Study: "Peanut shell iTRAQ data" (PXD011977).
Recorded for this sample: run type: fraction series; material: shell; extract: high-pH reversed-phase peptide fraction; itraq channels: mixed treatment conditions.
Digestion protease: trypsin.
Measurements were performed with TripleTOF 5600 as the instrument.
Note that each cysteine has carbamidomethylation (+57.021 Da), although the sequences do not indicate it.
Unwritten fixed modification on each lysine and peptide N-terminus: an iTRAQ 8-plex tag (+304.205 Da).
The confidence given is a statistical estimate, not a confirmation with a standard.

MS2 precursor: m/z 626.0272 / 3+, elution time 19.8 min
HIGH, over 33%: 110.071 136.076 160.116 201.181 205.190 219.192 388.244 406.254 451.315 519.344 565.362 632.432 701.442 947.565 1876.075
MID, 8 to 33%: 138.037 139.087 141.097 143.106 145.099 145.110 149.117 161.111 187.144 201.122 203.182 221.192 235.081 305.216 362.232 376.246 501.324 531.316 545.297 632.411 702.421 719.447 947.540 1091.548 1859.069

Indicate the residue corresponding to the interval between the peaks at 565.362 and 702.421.
The interval measures 137.059 and matches histidine (H), residue mass 137.059.

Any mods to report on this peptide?
No modification to report.

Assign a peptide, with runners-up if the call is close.
TIISLDLNHNK [very high]

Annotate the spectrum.
451.315 (y1+), 565.362 (y2+), 702.421 (y3+), 406.254 (b1+), 519.344 (b2+), 632.432 (b3+), 719.447 (b4+), 947.565 (b6+), 501.324 (b2-H2O+), 701.442 (b4-H2O+), 110.071 (imm H)

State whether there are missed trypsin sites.
No missed cleavages.

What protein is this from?
Leucine-rich repeat-containing N-terminal plant-type domain-containing protein (Ahy_A06g026677, A0A445CLA4), residues 266 to 276.